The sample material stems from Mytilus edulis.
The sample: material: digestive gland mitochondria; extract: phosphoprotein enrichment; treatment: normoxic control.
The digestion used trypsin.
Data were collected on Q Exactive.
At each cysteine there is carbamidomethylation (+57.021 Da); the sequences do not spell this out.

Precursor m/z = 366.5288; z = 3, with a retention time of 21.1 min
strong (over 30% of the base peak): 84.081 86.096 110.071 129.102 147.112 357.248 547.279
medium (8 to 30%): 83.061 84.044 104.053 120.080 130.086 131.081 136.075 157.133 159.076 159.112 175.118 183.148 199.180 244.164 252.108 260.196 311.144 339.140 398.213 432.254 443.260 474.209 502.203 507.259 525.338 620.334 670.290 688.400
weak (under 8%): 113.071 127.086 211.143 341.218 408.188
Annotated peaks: 147.112 -> y1; 260.196 -> y2; 357.248 -> y3; 525.338 -> y5; 688.400 -> y6; 159.076 -> b2; 670.290 -> b7; 129.102 -> y1-18; 130.086 -> y1-17; 131.081 -> a2; 183.148 -> internal PL-28; 211.143 -> internal PL; 252.108 -> internal GGH; 339.140 -> internal SGGH; 84.081 -> immonium K-17; 86.096 -> immonium L/I; 110.071 -> immonium H; 136.075 -> immonium Y
Sequence: ASGGHYPAPLK
Probability correct: 0.99
Chemical formula: C50H76N14O14
Monoisotopic mass: 1096.5665 Da
Share of listed intensity explained: 64%
Bonds covered: 7 of 10
Measured neutral mass: 1096.565 Da
Residues the ladder does not order: A1-S2, G3-H5